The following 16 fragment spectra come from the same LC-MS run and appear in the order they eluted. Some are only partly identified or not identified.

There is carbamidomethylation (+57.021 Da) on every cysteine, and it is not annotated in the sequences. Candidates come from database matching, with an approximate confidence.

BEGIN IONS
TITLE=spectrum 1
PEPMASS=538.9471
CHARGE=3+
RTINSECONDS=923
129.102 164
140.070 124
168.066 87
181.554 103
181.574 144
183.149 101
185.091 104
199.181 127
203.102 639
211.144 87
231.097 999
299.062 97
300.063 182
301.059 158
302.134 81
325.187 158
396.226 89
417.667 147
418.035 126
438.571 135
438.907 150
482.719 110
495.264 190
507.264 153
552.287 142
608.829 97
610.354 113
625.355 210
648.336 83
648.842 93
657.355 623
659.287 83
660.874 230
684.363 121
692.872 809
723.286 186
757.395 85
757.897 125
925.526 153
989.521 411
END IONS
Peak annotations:
ion	m/z
int. PL-CO	183.149
a2	203.102
int. PL	211.144
b2	231.097
b3	302.134
int. PLN	325.187
int. APLN	396.226
y11+++	438.571
y11+++ isotope	438.907
y8++	495.264
y9++	552.287
y10++	608.829
y11-CH4SO++	625.355
y11-NH3++	648.842
y11++	657.355
y12-CH4SO++	660.874
y12-NH3++	684.363
y12++	692.872
y13++	757.395
y13++ isotope	757.897
y8-CH4SO	925.526
y8	989.521
Plausible peptides:
1. TEAPLNPKANREKM[Oxidation], probability 50%
2. TEAPLNP[Oxidation]KANREKM, probability 40%

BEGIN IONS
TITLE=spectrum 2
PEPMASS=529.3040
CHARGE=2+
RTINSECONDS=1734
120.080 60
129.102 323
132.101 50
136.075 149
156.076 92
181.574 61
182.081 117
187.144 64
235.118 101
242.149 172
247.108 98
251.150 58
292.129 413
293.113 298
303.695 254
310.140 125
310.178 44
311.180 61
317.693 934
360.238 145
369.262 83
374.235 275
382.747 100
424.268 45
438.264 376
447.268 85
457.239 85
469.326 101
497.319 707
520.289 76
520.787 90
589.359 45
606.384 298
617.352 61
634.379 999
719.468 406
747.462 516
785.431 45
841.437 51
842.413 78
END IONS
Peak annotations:
ion	m/z
imm. Y	136.075
y1	182.081
int. LQ	242.149
int. HL	251.150
y2-H2O	292.129
y2-NH3	293.113
y2	310.140
b5++	317.693
b3	369.262
b6++	374.235
b7++	438.264
a4	469.326
b4	497.319
precursor-NH3++	520.289
precursor-NH3++ isotope	520.787
a5	606.384
b5-NH3	617.352
b5	634.379
a6	719.468
b6	747.462
Plausible peptides:
1. RIVQHLQY at M+1, probability 99%
PTMs: none
Molecular formula: C48H77N15O12
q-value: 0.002

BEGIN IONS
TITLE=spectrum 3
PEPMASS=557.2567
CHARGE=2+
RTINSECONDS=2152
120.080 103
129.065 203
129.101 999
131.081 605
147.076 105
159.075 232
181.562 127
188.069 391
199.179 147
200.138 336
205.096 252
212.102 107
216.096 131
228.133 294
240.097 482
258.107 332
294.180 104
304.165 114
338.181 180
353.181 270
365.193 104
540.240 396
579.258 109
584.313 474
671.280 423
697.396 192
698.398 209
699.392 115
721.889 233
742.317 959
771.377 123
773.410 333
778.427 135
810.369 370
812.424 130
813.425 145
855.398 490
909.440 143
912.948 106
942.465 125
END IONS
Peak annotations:
ion	m/z
b2-H2O	240.097
b2	258.107
y2	338.181
b3-H2O	353.181
y4	540.240
y5	671.280
y6	742.317
y7	855.398
Plausible peptides:
1. EQIAMSDRY at M+1, probability 99%
PTMs: none
Molecular formula: C46H73N13O17S
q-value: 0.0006

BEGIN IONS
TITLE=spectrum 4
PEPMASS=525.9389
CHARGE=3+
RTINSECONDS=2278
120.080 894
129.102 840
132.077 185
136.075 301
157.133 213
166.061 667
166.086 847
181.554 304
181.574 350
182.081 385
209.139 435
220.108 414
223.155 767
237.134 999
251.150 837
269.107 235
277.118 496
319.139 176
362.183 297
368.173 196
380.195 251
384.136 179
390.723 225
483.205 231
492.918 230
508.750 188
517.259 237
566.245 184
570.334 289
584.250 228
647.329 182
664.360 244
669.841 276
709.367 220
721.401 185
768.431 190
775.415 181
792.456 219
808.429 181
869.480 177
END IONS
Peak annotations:
ion	m/z
imm. F	120.080
y1	166.086
a2	209.139
b2	237.134
y2-H2O	277.118
b6-H2O++	319.139
b3	368.173
int. HMD	384.136
b4	483.205
b5-H2O	566.245
b5	584.250
y5-NH3	647.329
y5	664.360
y11++	669.841
y6	792.456
Plausible peptides:
1. VHMDTAQKKLQEF at M+1, probability 99%
PTMs: none
Molecular formula: C69H111N19O21S
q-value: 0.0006

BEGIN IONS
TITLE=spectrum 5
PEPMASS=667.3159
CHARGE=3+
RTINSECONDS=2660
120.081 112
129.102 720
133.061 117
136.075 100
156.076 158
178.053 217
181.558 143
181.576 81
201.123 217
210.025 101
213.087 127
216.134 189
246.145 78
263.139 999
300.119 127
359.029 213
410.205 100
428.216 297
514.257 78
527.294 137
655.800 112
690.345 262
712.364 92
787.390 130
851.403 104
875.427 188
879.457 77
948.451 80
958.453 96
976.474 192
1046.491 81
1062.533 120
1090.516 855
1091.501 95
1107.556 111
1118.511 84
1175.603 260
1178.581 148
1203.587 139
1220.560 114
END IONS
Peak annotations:
ion	m/z
imm. F	120.081
y2	263.139
int. PDS	300.119
int. PDSK	428.216
b11++	655.800
y6	690.345
b7	851.403
Plausible peptides:
1. KLEEM[Oxidation]GFKDTDPDSKPF, probability 60%
2. something unlisted, probability 40%

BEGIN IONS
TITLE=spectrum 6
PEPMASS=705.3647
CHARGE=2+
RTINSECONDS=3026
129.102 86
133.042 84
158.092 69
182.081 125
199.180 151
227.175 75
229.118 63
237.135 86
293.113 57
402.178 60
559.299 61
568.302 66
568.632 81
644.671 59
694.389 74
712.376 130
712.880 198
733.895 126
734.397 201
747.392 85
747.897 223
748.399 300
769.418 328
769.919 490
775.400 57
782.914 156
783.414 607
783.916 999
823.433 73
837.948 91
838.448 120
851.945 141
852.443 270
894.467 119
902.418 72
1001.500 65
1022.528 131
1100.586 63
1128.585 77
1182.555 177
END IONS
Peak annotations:
ion	m/z
imm. C(cam)	133.042
y1	182.081
a2	199.180
b2	227.175
y6	694.389
y7	823.433
y8	894.467
y9	1022.528
a10	1100.586
b10	1128.585
y10	1182.555
Plausible peptides:
1. ILCQAESRAVVY at M+1, probability 99%
PTMs: only the fixed ones
Molecular formula: C61H101N17O19S
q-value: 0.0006

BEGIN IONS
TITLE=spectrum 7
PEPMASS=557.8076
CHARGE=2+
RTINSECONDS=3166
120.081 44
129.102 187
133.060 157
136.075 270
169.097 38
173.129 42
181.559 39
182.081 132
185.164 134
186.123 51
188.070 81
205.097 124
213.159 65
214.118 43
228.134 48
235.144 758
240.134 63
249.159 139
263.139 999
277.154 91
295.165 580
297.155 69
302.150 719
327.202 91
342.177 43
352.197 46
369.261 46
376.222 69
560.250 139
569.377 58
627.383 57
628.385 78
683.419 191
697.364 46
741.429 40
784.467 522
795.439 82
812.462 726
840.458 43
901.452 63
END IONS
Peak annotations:
ion	m/z
a2	185.164
y1	205.097
b2	213.159
y2	302.150
b3	369.261
b5	569.377
b6	683.419
a7	784.467
b7-NH3	795.439
b7	812.462
y7	901.452
Plausible peptides:
1. IVRTVNEPW at M+1, probability 99%
PTMs: none
Molecular formula: C51H80N14O14
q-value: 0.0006

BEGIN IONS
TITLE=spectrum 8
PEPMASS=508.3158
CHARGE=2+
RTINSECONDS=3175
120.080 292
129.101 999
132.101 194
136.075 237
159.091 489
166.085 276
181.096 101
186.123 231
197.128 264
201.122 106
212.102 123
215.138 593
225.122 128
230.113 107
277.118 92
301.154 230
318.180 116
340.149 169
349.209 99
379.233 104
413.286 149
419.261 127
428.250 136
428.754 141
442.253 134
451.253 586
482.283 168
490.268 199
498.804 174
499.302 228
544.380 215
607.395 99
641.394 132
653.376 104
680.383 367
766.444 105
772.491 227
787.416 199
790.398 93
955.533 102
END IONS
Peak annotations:
ion	m/z
y1	132.101
a2	215.138
b2-H2O	225.122
b3-H2O	340.149
int. GKKV	413.286
precursor-H2O++	498.804
precursor-NH3++	499.302
y5	544.380
b7-H2O	766.444
y7	772.491
Plausible peptides:
1. ELDLGKKVL at M+1, probability 75%
2. something unlisted, probability 25%

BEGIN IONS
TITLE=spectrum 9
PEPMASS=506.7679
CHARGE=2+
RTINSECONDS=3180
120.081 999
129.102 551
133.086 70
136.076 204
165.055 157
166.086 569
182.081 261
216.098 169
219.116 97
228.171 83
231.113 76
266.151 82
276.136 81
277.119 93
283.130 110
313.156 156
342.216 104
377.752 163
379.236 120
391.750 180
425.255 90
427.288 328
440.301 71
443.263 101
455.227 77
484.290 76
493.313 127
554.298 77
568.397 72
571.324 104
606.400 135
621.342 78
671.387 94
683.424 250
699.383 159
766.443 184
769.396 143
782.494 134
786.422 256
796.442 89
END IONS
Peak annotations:
ion	m/z
imm. F	120.081
y1	166.086
b2	216.098
y2	313.156
b4-H2O	425.255
b4	443.263
int. QKVQ	484.290
b5-NH3	554.298
b5	571.324
a6	671.387
b6	699.383
y6	796.442
Plausible peptides:
1. SQKVQQFF at M+1, probability 99%
PTMs: none
Molecular formula: C47H70N12O13
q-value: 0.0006

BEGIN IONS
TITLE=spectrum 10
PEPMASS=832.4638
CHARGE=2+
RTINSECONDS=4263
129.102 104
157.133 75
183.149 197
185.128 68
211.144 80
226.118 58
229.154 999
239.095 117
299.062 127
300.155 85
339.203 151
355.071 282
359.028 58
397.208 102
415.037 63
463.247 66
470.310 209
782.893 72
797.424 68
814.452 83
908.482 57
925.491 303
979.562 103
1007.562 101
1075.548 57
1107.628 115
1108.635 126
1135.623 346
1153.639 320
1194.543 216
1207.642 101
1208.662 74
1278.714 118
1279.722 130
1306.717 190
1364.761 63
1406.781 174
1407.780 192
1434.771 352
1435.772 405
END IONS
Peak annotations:
ion	m/z
a2	157.133
b2	185.128
y2-H2O	211.144
y2	229.154
b3	300.155
y3-H2O	339.203
b4	397.208
y11-H2O	1135.623
y11	1153.639
b12	1207.642
a13	1278.714
a13 isotope	1279.722
b13	1306.717
a14	1406.781
a14 isotope	1407.780
b14	1434.771
b14 isotope	1435.772
Plausible peptides:
1. ALDPIPGRQSTAVQPL at M+1, probability 90%
PTMs: none
Molecular formula: C73H123N21O23
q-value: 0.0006

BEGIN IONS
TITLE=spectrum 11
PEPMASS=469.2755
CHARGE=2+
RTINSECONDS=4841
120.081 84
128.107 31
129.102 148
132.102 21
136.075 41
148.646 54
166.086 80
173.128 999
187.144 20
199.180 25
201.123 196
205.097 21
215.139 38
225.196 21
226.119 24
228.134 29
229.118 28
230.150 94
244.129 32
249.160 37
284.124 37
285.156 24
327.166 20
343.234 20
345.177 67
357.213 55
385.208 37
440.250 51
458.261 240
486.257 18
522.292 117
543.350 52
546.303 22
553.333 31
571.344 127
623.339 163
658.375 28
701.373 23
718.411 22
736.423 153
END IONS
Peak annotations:
ion	m/z
imm. F	120.081
y1	166.086
a2	173.128
int. IT-CO	187.144
b2	201.123
int. IT	215.139
int. DL	229.118
int. TK	230.150
int. KD	244.129
int. TKD-H2O	327.166
int. ITK	343.234
int. TKD	345.177
int. KDL	357.213
int. ITKD	458.261
y4	522.292
b5	543.350
y5	623.339
b6	658.375
y6-H2O	718.411
y6	736.423
Plausible peptides:
1. SIITKDLF at M+1, probability 99%
PTMs: none
Molecular formula: C44H73N9O13
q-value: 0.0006

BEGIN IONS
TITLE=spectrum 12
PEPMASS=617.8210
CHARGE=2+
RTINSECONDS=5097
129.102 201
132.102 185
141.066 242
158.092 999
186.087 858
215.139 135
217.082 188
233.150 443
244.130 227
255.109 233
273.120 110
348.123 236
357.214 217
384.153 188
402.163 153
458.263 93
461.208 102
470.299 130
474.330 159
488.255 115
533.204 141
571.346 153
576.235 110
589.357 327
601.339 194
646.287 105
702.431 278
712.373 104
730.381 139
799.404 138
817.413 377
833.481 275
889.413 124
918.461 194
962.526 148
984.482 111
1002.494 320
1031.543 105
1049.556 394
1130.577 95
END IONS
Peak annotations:
ion	m/z
y1	132.102
a2	158.092
b2	186.087
y2-H2O	215.139
int. SE	217.082
y2	233.150
int. DK	244.130
b3-H2O	255.109
b3	273.120
int. SEM	348.123
int. IDK	357.214
b4-H2O	384.153
b4	402.163
int. DKLT	458.263
int. SEMI	461.208
int. IDKL	470.299
y4	474.330
int. MIDK	488.255
b5	533.204
y5-H2O	571.346
y5	589.357
b6	646.287
y7	833.481
b8	889.413
y8	962.526
b9-H2O	984.482
b9	1002.494
y9-H2O	1031.543
y9	1049.556
Plausible peptides:
1. NASEMIDKLTL, probability 99%
PTMs: none
Molecular formula: C52H91N13O19S
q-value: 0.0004
Specificity: one end was not made by the enzyme

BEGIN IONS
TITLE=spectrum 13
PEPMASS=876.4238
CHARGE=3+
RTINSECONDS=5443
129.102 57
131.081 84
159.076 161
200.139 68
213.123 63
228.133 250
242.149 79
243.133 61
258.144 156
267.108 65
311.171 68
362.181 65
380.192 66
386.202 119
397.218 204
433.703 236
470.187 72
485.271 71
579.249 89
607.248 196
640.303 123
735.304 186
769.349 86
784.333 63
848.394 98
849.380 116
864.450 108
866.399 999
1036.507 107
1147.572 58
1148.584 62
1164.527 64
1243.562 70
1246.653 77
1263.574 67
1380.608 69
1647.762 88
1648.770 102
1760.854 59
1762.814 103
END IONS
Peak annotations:
ion	m/z
a2	131.081
b2	159.076
int. VQ-CO	200.139
int. VQ	228.133
y2-H2O	242.149
y2-NH3	243.133
b3	258.144
int. EH	267.108
y3-NH3	380.192
b4	386.202
y3	397.218
y7++	433.703
int. PENE	470.187
b5	485.271
int. PENEH	607.248
y5	640.303
int. PENEHQ	735.304
y6	769.349
y7-H2O	848.394
y7-NH3	849.380
b8	864.450
y7	866.399
y9	1036.507
b11	1246.653
y12	1380.608
b15	1647.762
b15 isotope	1648.770
b16	1760.854
y15	1762.814
Plausible peptides:
1. SAVQVLEHPWVNDDGLPENEHQL at M+1, probability 99%
PTMs: none
Molecular formula: C115H172N32O39
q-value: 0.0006

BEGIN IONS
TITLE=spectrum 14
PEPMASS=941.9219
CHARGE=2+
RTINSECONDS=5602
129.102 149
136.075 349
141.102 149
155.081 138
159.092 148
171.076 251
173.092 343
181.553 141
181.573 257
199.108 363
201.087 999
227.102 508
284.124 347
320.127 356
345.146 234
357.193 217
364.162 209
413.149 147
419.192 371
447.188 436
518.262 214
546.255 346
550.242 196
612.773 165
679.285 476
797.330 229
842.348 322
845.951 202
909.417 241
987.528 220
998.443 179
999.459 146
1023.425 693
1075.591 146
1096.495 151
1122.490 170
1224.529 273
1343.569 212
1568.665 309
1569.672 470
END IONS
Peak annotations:
ion	m/z
imm. Y	136.075
imm. W	159.092
a2	173.092
b2	201.087
int. PEG	284.124
y2	345.146
int. PEH	364.162
int. PEGY	447.188
int. PEGYV	546.255
int. PEHW	550.242
int. PEHWE	679.285
y5	797.330
int. PEHWEY	842.348
y7	1023.425
y8	1122.490
y12	1568.665
y12 isotope	1569.672
Plausible peptides:
1. AEIPEGYVPEHWEYY at M+1, probability 90%
PTMs: none
Molecular formula: C90H116N18O27
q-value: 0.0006

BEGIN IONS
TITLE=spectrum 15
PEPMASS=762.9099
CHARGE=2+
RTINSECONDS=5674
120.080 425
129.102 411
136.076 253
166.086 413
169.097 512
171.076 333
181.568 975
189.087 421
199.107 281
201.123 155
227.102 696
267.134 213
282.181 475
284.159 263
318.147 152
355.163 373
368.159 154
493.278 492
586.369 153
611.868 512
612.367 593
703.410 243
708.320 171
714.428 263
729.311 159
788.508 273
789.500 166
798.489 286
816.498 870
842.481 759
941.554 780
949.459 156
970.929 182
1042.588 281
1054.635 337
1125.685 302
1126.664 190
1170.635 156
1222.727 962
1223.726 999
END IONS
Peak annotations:
ion	m/z
imm. F	120.080
y1	166.086
y2	267.134
int. PEQ	355.163
b4	493.278
b6	703.410
y6	708.320
a7	788.508
b7-H2O	798.489
b7	816.498
b9	1042.588
Plausible peptides:
1. ELLHPIIPEQSTF at M+1, probability 99%
PTMs: none
Molecular formula: C71H110N16O21
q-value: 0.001

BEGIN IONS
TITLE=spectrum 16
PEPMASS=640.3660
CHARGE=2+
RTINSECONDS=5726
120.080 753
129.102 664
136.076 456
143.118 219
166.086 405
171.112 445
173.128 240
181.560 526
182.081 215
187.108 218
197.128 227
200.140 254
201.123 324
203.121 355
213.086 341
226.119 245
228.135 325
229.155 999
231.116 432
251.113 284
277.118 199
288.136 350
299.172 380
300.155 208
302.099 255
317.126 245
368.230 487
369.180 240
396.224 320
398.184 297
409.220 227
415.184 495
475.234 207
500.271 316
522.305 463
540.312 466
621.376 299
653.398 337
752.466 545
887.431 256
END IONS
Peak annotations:
ion	m/z
a2	143.118
b2	171.112
b3	300.155
int. GED	302.099
y3	368.230
int. TAHV	409.220
b4	415.184
y5-H2O	522.305
y5	540.312
y6	653.398
y7	752.466
Plausible peptides:
1. LGEDIVITAHVL, probability 99%
PTMs: none
Molecular formula: C58H98N14O18
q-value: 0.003
Specificity: one end was not made by the enzyme

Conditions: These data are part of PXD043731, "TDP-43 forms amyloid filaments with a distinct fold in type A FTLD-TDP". The biological material was derived from Homo sapiens. Digestion protease: chymotrypsin. Note that the data were acquired on Orbitrap Eclipse with HCD fragmentation.